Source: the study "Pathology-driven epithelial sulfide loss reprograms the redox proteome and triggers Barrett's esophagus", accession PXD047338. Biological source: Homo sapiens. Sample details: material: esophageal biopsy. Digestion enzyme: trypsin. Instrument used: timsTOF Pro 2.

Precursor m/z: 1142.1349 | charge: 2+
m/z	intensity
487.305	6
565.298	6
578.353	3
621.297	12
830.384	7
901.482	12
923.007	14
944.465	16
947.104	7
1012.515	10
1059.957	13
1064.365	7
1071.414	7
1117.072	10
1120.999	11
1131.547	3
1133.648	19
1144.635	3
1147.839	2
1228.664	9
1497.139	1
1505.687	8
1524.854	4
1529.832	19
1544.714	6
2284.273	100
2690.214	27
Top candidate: TKVIESTQGLGNDLAGVLALQR
Confidence in the match: 0.60
Also possible: other (0.40)
Precursor neutral mass: 2282.255 Da
Explained peaks:
487.31 y4
1524.85 y15
1228.66 b12